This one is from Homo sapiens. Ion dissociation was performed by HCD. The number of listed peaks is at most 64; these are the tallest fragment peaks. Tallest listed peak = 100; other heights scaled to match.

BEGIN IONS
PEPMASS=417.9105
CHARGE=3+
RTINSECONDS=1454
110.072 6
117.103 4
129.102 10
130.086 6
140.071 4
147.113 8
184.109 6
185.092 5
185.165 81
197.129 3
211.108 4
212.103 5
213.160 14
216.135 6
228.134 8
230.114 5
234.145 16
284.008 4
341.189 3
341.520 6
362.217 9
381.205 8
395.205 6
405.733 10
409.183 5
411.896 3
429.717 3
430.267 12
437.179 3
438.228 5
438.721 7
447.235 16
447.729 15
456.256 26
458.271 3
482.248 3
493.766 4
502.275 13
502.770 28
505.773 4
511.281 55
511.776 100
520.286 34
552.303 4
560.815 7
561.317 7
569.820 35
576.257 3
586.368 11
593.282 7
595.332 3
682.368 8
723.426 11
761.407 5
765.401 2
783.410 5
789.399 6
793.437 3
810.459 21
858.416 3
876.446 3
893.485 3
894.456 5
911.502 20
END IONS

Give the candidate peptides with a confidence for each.
LVQTSHRPVSK - firm

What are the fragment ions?
511.776 -> y9-NH3++, 185.165 -> a2+, 569.820 -> y10++, 520.286 -> y9++, 456.256 -> y8++, 810.459 -> y7+, 911.502 -> y8+, 234.145 -> y2+, 213.160 -> b2+, 430.267 -> y4+, 723.426 -> y6+, 586.368 -> y5+, 129.102 -> y1-H2O+, 405.733 -> y7++, 362.217 -> y6++, 228.134 -> internal VQ, 147.113 -> y1+, 561.317 -> y10-H2O++ M+1, 560.815 -> y10-H2O++, 130.086 -> y1-NH3+, 216.135 -> y2-H2O+, 110.072 -> H immonium, 212.103 -> internal QT-H2O, 230.114 -> internal QT, 197.129 -> internal PV, 482.248 -> internal TSHR, 793.437 -> y7-NH3+

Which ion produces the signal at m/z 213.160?
You are looking at b2+ at m/z 213.160, which corresponds to the first 2 residues (LV), charge 1+.

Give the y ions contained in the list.
y1, y2, y4, y5, y6, y7, y8, y9 and y10.

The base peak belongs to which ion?
The ion at m/z 511.776 is y9-NH3++, corresponding to the last 9 residues (QTSHRPVSK), charge 2+ after loss of ammonia.

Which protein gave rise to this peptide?
Tumor necrosis factor receptor superfamily member 19L (RELT, Q969Z4), residues 253 to 263.